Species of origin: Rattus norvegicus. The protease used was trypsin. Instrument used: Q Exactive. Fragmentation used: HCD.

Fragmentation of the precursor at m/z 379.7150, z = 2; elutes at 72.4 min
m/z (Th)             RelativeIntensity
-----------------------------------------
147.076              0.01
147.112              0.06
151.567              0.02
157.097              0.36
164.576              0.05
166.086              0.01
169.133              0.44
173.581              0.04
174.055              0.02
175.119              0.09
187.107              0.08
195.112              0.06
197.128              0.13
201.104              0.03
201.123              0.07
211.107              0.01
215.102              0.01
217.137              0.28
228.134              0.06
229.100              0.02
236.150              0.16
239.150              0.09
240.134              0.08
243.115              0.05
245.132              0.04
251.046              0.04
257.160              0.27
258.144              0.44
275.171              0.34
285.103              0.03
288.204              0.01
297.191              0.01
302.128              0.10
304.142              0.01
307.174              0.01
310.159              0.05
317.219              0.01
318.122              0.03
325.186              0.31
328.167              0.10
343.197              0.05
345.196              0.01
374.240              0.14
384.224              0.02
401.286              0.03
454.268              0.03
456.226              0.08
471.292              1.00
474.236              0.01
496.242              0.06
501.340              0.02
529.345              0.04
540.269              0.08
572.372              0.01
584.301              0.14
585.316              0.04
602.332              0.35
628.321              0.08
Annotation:
- y1 +K, 147.112
- y3 +AG, 275.171
- y5 +VP, 471.292
- y5^2, 236.150
- y6 +M, 602.332
- b1 +[Carbamyl]-L, 157.097
- y2-NH3, 187.107
- y3-H2O, 257.160
- y3-NH3, 258.144
- y5-NH3, 454.268
- int(VP-CO), 169.133
- int(VP), 197.128
- int(VPAG), 325.186
- int(MVP), 328.167
Peptide: [Carbamyl]-LMVPAGK
Confidence: 55%
Close rivals: [Carbamyl]-LMPVAGK (30%)
Observed mass: 757.415 Da